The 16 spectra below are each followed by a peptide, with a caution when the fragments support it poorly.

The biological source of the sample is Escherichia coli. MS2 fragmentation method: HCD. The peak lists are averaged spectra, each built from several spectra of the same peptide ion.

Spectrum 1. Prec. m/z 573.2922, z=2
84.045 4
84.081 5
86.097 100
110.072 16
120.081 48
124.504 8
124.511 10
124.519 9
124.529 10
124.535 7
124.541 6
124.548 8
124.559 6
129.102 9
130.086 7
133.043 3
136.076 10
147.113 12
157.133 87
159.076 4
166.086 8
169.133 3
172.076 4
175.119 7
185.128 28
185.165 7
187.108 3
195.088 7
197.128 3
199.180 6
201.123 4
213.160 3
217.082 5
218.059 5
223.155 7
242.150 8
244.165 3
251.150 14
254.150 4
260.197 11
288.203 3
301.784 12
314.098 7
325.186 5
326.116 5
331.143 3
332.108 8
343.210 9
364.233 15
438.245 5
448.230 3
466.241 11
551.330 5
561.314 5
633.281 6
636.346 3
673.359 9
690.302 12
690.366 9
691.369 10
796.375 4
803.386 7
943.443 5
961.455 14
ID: ALGTIGHIGC(+57.02)F
Chance of being right: 0.99
Fragment assignments: y1 = 166.086; y2 = 326.116; y5 = 633.281; y6 = 690.302; y7 = 803.386; y9 = 961.455; b2 = 185.128; b3 = 242.150; y9-H2O = 943.443; b4-H2O = 325.186; a2 = 157.133; int GT = 159.076; int GH = 195.088; int GC(+57.02) = 218.059; int HI-CO = 223.155; int HI = 251.150; int IGC(+57.02) = 331.143; immonium L/I = 86.097; immonium H = 110.072; immonium F = 120.081; immonium C(cam) = 133.043

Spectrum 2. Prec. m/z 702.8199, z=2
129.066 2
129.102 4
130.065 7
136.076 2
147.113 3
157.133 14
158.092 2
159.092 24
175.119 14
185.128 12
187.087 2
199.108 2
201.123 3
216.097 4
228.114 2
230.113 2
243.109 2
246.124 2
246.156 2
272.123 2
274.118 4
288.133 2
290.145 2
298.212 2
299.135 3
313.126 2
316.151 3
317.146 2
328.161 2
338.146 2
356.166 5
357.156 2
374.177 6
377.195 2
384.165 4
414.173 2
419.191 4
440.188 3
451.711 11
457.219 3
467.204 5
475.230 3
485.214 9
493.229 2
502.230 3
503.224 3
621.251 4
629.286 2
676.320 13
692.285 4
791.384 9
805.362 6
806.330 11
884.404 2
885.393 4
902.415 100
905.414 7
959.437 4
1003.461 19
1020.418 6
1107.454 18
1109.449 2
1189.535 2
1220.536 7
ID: AGSWTPEGNQMAR
Chance of being right: 0.99
Fragment assignments: y1 = 175.119; y2 = 246.156; y3 = 377.195; y6 = 676.320; y7 = 805.362; y8 = 902.415; y8^2 = 451.711; y9 = 1003.461; y9^2 = 502.230; y10 = 1189.535; b2 = 129.066; b3 = 216.097; b5 = 503.224; y1-NH3 = 158.092; y8-H2O = 884.404; y8-NH3 = 885.393; y9-H2O^2 = 493.229; b4-H2O = 384.165; b5-H2O = 485.214; a5 = 475.230; int TP = 199.108; int NQ = 243.109; int SW-CO = 246.124; int SW = 274.118; int WT = 288.133; immonium W = 159.092

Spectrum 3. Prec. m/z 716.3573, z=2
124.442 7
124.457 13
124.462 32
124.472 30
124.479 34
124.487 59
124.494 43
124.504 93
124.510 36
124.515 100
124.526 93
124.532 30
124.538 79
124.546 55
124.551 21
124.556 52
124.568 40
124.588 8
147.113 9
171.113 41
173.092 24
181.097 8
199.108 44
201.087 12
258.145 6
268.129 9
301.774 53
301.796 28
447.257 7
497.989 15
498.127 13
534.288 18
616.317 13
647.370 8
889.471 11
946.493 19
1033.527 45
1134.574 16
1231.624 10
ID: AEPTSGGGQLSTAQK
Chance of being right: 0.99
Fragment assignments: y1 = 147.113; y4 = 447.257; y5 = 534.288; y6 = 647.370; y9 = 889.471; y10 = 946.493; y11 = 1033.527; y12 = 1134.574; y13 = 1231.624; y13^2 = 616.317; b2 = 201.087; y2-NH3 = 258.145; a2 = 173.092

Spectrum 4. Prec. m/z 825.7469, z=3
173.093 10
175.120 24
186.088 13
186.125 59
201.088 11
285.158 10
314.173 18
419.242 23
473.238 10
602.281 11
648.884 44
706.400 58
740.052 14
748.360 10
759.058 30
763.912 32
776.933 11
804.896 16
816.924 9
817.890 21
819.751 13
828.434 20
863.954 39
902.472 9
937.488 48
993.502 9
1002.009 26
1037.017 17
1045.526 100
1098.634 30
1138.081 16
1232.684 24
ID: AEGKSEFAEN(+0.98)DAYVHATPLIRR
Chance of being right: 0.90
Fragment assignments: y1 = 175.120; y11^2 = 648.884; y12^2 = 706.400; y13^2 = 763.912; y14^2 = 828.434; y15^2 = 863.954; y16^2 = 937.488; y17^2 = 1002.009; y18^2 = 1045.526; y19^3 = 740.052; y20^2 = 1138.081; y20^3 = 759.058; b2 = 201.088; b5 = 473.238; b6 = 602.281; y17-NH3^2 = 993.502; y18-NH3^2 = 1037.017; a2 = 173.093; precursor-H2O^3 = 819.751; int GK = 186.125

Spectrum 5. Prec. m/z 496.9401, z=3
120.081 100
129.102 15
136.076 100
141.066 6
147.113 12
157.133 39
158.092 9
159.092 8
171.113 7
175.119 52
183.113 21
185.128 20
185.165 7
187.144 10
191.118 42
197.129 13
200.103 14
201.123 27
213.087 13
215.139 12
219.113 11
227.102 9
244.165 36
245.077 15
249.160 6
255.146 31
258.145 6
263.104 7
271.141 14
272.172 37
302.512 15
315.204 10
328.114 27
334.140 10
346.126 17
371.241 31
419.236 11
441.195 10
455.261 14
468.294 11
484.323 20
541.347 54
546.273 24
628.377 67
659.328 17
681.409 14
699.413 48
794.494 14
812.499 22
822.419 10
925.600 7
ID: AFDETILASGIVPR
Chance of being right: 0.99
Fragment assignments: y1 = 175.119; y2 = 272.172; y3 = 371.241; y4 = 484.323; y5 = 541.347; y6 = 628.377; y7 = 699.413; y8 = 812.499; b2 = 219.113; b3 = 334.140; y1-NH3 = 158.092; y2-NH3 = 255.146; y7-H2O = 681.409; y8-H2O = 794.494; a2 = 191.118; int LA-CO = 157.133; int GI = 171.113; int LA = 185.128; int TI-CO = 187.144; int VP = 197.129; int TI = 215.139; int DE = 245.077; int SGI = 258.145; int FD = 263.104; int DET-H2O = 328.114; int DET = 346.126; immonium F = 120.081

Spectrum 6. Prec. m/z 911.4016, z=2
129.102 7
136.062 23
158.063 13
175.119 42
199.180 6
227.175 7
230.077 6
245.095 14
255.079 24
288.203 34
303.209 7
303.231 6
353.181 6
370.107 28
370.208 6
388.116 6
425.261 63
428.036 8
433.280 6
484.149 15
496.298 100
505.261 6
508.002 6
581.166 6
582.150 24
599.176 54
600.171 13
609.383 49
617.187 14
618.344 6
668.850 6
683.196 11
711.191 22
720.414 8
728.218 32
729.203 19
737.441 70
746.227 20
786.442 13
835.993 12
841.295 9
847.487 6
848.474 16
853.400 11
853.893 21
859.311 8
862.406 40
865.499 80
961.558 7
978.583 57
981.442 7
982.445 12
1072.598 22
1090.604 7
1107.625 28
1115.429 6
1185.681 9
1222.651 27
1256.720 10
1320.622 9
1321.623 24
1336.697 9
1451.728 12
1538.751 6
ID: AAEN(+0.98)N(+0.98)PELAAFIDEC(+57.02)R
Chance of being right: 0.60
Fragment assignments: y1 = 175.119; y8 = 981.442; y11 = 1320.622; b5-H2O = 484.149

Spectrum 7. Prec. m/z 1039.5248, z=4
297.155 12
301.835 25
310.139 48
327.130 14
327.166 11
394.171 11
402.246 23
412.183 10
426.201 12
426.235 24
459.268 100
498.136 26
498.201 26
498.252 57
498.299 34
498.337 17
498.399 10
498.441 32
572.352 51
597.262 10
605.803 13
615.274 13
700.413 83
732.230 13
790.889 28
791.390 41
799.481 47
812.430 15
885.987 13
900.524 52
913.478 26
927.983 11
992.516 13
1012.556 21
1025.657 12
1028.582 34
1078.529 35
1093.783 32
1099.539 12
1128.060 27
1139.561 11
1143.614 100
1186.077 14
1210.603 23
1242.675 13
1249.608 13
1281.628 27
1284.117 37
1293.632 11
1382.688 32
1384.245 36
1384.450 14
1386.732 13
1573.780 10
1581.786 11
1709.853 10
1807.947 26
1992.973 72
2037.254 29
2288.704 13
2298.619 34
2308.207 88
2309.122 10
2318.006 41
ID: AALAAATTVN(+0.98)GGTVHFKGEVVN(+0.98)AAC(+57.02)AVDAGSVDQTVQLGQVR
Chance of being right: 0.60
Fragment assignments: y3 = 402.246; y4 = 459.268; y5 = 572.352; y6 = 700.413; y7 = 799.481; y8 = 900.524; y9 = 1028.582; y10 = 1143.614; y11 = 1242.675; y13 = 1386.732

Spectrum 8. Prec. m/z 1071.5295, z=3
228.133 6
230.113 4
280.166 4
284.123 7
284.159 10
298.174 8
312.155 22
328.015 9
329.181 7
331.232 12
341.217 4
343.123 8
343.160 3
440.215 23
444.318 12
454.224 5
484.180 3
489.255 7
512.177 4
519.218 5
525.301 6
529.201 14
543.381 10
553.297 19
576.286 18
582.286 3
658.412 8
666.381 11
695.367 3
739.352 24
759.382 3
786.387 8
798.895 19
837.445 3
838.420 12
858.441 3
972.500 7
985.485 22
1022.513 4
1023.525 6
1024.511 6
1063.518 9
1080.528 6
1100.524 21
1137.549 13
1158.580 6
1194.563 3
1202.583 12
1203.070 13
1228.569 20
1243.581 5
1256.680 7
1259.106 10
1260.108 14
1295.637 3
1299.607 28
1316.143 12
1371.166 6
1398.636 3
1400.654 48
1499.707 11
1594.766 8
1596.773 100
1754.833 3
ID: AAPDVQLLMN(+0.98)DSQNDQSKQNDQIDVLLAK
Chance of being right: 0.45
Could also be: AAPDVQLLMNDSQN(+0.98)DQSKQNDQIDVLLAK, 0.35
The doubt is over which residue is modified.
Fragment assignments (first sequence): y3 = 331.232; y4 = 444.318; y5 = 543.381; y6 = 658.412; y11 = 1256.680; y18^2 = 1022.513; y20^2 = 1137.549; y21^2 = 1203.070; y23^2 = 1316.143; b5 = 454.224; b6 = 582.286; b7 = 695.367; y21-NH3^2 = 1194.563; y24-H2O^2 = 1371.166

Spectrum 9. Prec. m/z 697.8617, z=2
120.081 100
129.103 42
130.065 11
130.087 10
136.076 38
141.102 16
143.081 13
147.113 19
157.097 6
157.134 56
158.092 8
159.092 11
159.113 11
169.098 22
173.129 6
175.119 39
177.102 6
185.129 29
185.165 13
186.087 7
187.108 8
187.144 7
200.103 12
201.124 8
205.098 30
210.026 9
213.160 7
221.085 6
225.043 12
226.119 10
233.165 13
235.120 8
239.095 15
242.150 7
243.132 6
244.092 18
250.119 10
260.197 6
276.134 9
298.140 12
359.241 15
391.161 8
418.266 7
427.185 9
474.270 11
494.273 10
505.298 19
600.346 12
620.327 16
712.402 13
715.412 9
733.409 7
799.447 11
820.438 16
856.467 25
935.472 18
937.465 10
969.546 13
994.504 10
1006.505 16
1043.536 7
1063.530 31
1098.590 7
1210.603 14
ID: AIFGADSIDSGTLK
Chance of being right: 0.99
Fragment assignments: y1 = 147.113; y2 = 260.197; y4 = 418.266; y5 = 505.298; y6 = 620.327; y7 = 733.409; y8 = 820.438; y9 = 935.472; y10 = 1006.505; y11 = 1063.530; y12 = 1210.603; b2 = 185.129; y1-H2O = 129.103; y1-NH3 = 130.087; a2 = 157.134; int GAD = 244.092; int FGA = 276.134; int FGAD = 391.161; immonium F = 120.081

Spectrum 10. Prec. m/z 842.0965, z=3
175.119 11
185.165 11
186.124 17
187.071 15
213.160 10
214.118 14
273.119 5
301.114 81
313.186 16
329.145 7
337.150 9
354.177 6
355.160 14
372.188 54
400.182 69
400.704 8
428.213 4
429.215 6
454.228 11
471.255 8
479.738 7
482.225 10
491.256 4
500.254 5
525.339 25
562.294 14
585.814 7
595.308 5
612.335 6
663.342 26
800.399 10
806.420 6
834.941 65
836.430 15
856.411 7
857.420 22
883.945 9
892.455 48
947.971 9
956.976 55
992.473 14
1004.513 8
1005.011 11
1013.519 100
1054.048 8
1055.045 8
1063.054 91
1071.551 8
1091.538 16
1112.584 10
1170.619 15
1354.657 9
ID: ADNVVLEN(+0.98)GGRLDVLTGHTATNTR
Chance of being right: 0.99
Fragment assignments: y1 = 175.119; y4 = 491.256; y5 = 562.294; y6 = 663.342; y7 = 800.399; y7^2 = 400.704; y8 = 857.420; y8^2 = 429.215; y9^2 = 479.738; y10 = 1071.551; y11 = 1170.619; y11^2 = 585.814; y16^2 = 834.941; y17^2 = 892.455; y18^2 = 956.976; y19^2 = 1013.519; y20^2 = 1063.054; y21^2 = 1112.584; b2 = 187.071; b3 = 301.114; b4 = 400.182; b6 = 612.335; b8 = 856.411; b13 = 1354.657; y17-NH3^2 = 883.945; y18-H2O^2 = 947.971; y19-H2O^2 = 1004.513; y19-NH3^2 = 1005.011; y20-H2O^2 = 1054.048; b5-NH3 = 482.225; b6-NH3 = 595.308; a3 = 273.119; a4 = 372.188; int VL-CO = 185.165; int NV-CO = 186.124; int VL = 213.160; int NV = 214.118; int NVV = 313.186; int DNV = 329.145; int DNVV = 428.213

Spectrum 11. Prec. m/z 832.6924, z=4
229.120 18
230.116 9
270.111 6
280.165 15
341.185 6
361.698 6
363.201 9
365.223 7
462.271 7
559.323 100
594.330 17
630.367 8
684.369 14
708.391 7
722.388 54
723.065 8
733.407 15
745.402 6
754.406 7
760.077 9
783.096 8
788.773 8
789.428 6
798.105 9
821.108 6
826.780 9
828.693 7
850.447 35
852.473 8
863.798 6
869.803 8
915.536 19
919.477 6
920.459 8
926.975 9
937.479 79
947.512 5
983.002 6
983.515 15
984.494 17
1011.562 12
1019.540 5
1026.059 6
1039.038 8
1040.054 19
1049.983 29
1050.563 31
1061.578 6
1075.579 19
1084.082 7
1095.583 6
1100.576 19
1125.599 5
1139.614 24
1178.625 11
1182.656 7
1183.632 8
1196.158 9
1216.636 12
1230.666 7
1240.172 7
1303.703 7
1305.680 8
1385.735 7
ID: AGEGEAVRVDLNRPMKEILAQLSQYPVSTR
Chance of being right: 0.90
Fragment assignments: y3 = 363.201; y4 = 462.271; y5 = 559.323; y5^2 = 280.165; y6 = 722.388; y6^2 = 361.698; y7 = 850.447; y8 = 937.479; y9 = 1050.563; y10 = 1178.625; b17^2 = 926.975; b18^2 = 983.515; b19^2 = 1040.054; b20^2 = 1075.579; b21^2 = 1139.614; b21^3 = 760.077; b22^2 = 1196.158; b23^3 = 826.780; b24^2 = 1303.703; y8-H2O = 919.477; y8-NH3 = 920.459; b23-H2O^2 = 1230.666; a3 = 230.116; int DL = 229.120

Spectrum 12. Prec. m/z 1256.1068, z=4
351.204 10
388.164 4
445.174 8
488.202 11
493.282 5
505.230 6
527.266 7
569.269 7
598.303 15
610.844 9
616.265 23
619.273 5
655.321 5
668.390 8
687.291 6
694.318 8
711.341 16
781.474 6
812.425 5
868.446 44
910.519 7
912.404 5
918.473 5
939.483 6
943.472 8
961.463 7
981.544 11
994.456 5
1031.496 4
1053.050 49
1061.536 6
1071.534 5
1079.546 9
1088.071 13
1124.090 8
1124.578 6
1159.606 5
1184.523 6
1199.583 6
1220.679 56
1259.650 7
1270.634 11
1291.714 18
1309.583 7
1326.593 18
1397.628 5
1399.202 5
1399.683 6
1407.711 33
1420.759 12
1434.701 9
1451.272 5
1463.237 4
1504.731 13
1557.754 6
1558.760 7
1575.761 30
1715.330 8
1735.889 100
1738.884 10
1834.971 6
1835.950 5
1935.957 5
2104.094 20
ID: AAPAASFPVMQQAYAAPMM(+15.99)QQPAQSN(+0.98)AAAPATVPSMEAPAAAEISGHIVR
Chance of being right: 0.45
Could also be: AAPAASFPVMQQAYAAPM(+15.99)MQQPAQSN(+0.98)AAAPATVPSMEAPAAAEISGHIVR, 0.35
The doubt is over which residue is modified.
Fragment assignments (first sequence): y6 = 668.390; y7 = 781.474; y8 = 910.519; y9 = 981.544; y12 = 1220.679; y12^2 = 610.844; y13 = 1291.714; y14 = 1420.759; y17 = 1735.889; y17^2 = 868.446; y18 = 1834.971; y21 = 2104.094; y22^2 = 1088.071; b9 = 812.425; b10 = 943.472; b11 = 1071.534; b12 = 1199.583; b13 = 1270.634; b15 = 1504.731; b16 = 1575.761; y22-NH3^2 = 1079.546; y29-H2O^2 = 1399.202; y29-NH3^2 = 1399.683; y30-H2O^2 = 1463.237; y34-NH3^2 = 1715.330; b7-H2O = 598.303; b16-H2O = 1557.754; b16-NH3 = 1558.760; int MQQ = 388.164; int PSME = 445.174; int PVMQQA = 655.321; y18 isotope = 1835.950

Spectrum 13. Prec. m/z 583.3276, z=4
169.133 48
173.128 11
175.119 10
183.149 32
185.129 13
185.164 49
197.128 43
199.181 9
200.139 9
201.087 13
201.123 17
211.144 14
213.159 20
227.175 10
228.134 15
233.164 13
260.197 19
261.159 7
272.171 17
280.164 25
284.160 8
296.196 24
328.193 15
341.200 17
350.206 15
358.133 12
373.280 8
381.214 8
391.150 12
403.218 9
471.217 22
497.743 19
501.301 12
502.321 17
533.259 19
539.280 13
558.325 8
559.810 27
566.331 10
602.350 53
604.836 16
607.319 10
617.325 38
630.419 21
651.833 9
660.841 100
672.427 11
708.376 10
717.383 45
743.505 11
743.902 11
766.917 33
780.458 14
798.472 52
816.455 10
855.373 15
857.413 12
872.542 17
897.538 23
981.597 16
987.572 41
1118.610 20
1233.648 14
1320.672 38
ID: AKSTLTPVVISN(+0.98)MDEIKELIK
Chance of being right: 0.99
Fragment assignments: y2 = 260.197; y3 = 373.280; y4 = 502.321; y5 = 630.419; y6 = 743.505; y7 = 872.542; y8 = 987.572; y9 = 1118.610; y9^2 = 559.810; y10 = 1233.648; y10^2 = 617.325; y11 = 1320.672; y11^2 = 660.841; y12^2 = 717.383; y13^2 = 766.917; y14^2 = 816.455; b2 = 200.139; b5 = 501.301; b6 = 602.350; b7^2 = 350.206; b8 = 798.472; b9 = 897.538; y11-H2O^2 = 651.833; y12-H2O^2 = 708.376; b7-H2O^2 = 341.200; b8-H2O = 780.458; int PV-CO = 169.133; int IS-CO = 173.128; int VI-CO = 185.164; int PV = 197.128; int LI-CO = 199.181; int IS = 201.123; int VI = 213.159; int LI = 227.175; int PVV = 296.196; int STLT = 403.218

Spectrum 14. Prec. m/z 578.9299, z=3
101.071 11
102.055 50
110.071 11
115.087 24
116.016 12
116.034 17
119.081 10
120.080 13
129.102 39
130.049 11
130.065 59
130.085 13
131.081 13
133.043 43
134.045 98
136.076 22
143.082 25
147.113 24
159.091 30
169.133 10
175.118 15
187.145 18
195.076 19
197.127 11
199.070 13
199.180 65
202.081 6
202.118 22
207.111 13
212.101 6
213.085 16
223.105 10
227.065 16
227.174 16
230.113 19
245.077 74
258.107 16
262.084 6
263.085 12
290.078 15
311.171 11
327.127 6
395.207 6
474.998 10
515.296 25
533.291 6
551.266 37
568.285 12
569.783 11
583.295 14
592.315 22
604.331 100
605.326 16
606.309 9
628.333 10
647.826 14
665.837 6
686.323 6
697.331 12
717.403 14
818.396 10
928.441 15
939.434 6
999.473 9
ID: AADNKKPVNSWTC(+57.02)ED
Chance of being right: 0.90
Fragment assignments: y1 = 134.045; y2 = 263.085; b2 = 143.082; b3 = 258.107; b6 = 628.333; b11^2 = 606.309; y1-H2O = 116.034; y2-H2O = 245.077; b12-H2O^2 = 647.826; a2 = 115.087; a3 = 230.113; int PVN = 311.171; immonium E = 102.055; immonium C(cam) = 133.043; immonium W = 159.091

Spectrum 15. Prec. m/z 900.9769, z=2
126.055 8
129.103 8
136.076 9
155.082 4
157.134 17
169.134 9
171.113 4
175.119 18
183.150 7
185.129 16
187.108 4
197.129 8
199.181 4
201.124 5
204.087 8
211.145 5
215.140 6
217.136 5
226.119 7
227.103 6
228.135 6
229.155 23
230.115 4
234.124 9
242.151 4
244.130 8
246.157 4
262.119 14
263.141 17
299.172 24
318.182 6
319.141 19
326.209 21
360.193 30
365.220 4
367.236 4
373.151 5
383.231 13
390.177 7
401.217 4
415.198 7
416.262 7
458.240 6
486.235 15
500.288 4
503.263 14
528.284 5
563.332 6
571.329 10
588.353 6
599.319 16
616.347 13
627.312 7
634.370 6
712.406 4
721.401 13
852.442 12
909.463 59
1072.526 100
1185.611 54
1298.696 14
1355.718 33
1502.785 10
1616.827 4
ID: AINFGLIYGMSAFGLAR
Chance of being right: 0.99
Fragment assignments: y1 = 175.119; y2 = 246.157; y4 = 416.262; y5 = 563.332; y6 = 634.370; y7 = 721.401; y8 = 852.442; y9 = 909.463; y10 = 1072.526; y11 = 1185.611; y12 = 1298.696; y13 = 1355.718; y14 = 1502.785; y15 = 1616.827; b2 = 185.129; b3 = 299.172; b5 = 503.263; b6 = 616.347; b5-NH3 = 486.235; b6-NH3 = 599.319; b7-NH3 = 712.406; a2 = 157.134; a6 = 588.353; int GL = 171.113; int IN = 228.135; int NF-CO = 234.124; int GLA = 242.151; int NF = 262.119; int FGL = 318.182; int NFG = 319.141; immonium Y = 136.076

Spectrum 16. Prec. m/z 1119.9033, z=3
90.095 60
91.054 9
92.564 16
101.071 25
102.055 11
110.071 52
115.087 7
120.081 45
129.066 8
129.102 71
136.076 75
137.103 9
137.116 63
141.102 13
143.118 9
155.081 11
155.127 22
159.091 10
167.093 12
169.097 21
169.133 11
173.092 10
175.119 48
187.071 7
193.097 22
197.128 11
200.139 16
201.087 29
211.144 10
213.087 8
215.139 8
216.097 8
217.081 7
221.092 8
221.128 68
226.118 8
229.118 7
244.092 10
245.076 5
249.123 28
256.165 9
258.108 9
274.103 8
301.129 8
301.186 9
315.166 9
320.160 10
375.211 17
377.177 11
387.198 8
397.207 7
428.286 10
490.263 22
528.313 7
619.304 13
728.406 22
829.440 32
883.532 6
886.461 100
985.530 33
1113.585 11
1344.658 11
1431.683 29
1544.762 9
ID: AKTGGIKGGLGLAEDTSDAAISCQQVGPIELSDR
Chance of being right: 0.90
Fragment assignments: y1 = 175.119; y3 = 377.177; y4 = 490.263; y5 = 619.304; y7 = 829.440; y8 = 886.461; y9 = 985.530; y10 = 1113.585; y12 = 1344.658; y13 = 1431.683; y14 = 1544.762; b2 = 200.139; b3 = 301.186; b6 = 528.313; b10 = 883.532; int TGG = 216.097; int AAI = 256.165; int DAA = 258.108; int SDA = 274.103; int GPIE = 397.207; immonium Q = 101.071; immonium E = 102.055